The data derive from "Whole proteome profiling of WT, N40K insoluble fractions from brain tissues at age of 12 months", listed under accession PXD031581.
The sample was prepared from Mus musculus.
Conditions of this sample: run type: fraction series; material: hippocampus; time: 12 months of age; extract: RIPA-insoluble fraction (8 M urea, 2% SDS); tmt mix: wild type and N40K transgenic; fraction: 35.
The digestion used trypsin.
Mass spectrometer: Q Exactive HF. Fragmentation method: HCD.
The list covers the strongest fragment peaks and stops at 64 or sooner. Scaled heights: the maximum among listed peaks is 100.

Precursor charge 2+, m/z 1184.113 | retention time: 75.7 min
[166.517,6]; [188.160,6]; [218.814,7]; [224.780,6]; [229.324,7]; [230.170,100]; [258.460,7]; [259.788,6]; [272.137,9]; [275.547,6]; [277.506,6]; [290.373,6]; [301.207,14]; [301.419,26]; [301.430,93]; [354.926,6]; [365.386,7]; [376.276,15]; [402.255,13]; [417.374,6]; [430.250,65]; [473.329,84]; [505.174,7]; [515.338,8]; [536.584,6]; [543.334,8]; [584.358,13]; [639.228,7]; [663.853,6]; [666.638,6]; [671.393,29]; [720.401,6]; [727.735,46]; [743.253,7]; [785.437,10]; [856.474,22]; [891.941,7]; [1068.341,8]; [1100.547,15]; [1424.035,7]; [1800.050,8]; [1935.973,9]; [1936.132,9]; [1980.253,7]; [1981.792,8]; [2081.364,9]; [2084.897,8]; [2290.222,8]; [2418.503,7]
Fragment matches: tag ion = 230.170; b(1) = 301.207; y(1) = 376.276; a(2) = 402.255; b(2) = 430.250; y(2) = 473.329; a(3) = 515.338; b(3) = 543.334; y(3)-NH3 = 584.358; b(4) = 671.393; b(5) = 785.437; b(6) = 856.474; b(8) = 1100.547
Top candidate: (+229.16)-AEIQNAEDYNEIFQPK(+229.16) (firm, 99%)
Mods: a TMT 6/10/11-plex tag on the N-terminus and a TMT 6/10/11-plex tag on K16; Calculated monoisotopic mass: 2366.2160 Da; Share of listed intensity explained: 50%; Bond coverage: 9 of 15; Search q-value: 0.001; Protein: Katanin p80 WD40 repeat-containing subunit B1 (Katnb1, Q8BG40); Residues: 374-389; Protein's organism: Mus musculus; Stretches of unproven order: E7-D8, Y9-Q14